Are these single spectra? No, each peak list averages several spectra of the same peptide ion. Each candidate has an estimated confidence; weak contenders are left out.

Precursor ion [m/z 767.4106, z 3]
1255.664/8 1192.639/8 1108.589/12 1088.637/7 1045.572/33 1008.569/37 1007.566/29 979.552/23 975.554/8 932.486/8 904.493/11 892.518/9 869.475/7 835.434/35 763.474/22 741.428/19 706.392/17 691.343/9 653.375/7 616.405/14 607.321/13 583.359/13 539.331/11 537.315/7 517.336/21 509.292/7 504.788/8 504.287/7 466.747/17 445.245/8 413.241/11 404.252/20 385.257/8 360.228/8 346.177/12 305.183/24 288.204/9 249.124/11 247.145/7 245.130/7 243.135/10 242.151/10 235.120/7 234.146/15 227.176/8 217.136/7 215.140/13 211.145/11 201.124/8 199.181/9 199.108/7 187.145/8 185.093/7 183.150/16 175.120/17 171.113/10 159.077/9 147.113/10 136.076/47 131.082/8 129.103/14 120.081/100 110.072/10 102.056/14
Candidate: LQDLHVEPLFESEFVLVASK
ID confidence: 99%
Mods: none | Theoretical neutral mass: 2299.2100 Da | Intensity explained: 58% | Backbone bonds with an ion: 16 of 19 | Organism: Escherichia coli | Order not fixed by the main ion series: L1-Q2, D3-H5
Fragment ions: 120.081 imm F, 835.434 b7+, 1045.572 b9+, 305.183 y3+, 979.552 y9+, 763.474 y7+, 517.336 y5+, 404.252 y4+, 466.747 b8++, 706.392 b6+, 183.150 int. PL-CO, 234.146 y2+, 102.056 imm E, 129.103 y1-H2O+, 616.405 y6+, 607.321 b5+, 1108.589 y10+, 904.493 a8+, 211.145 int. PL, 147.113 y1+, 242.151 b2+, 171.113 int. VA, 110.072 imm H, 892.518 y8+, 159.077 int. AS, 360.228 int. FVL, 932.486 b8+, 131.082 int. AS-CO, 1192.639 b10+, 1255.664 y11+, 247.145 int. FV

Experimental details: Organism: Escherichia coli. Ions fragmented via HCD.